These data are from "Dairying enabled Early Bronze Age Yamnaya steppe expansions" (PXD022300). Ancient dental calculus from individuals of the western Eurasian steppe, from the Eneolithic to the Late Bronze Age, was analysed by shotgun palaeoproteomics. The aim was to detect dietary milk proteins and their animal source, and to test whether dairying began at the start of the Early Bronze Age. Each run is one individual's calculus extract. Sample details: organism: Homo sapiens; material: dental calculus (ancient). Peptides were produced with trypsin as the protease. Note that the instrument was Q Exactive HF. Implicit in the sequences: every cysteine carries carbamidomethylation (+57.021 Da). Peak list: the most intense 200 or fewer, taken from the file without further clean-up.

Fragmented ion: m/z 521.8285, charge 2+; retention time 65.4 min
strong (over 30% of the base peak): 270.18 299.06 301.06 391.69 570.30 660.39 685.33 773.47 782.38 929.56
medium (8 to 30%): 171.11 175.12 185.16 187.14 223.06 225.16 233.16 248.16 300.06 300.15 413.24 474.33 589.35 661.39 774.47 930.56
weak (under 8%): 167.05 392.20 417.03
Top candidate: LGVIAN[Deamidated]LLTK
Conf.: high
Formula: C48H87N11O14 | Error: -0.9 ppm | Share of listed intensity explained: 52% | Backbone bonds with an ion: 7 of 9 | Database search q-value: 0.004 | Order not fixed by the main ion series: T9-K10
Annotation:
- 171.11: b2
- 248.16: y2
- 270.18: b3
- 300.15: int IAN[Deamidated]
- 413.24: int IAN[Deamidated]L
- 474.33: y4
- 589.35: y5
- 660.39: y6
- 661.39: y6 isotope
- 773.47: y7
- 774.47: y7 isotope
- 929.56: y9
- 930.56: y9 isotope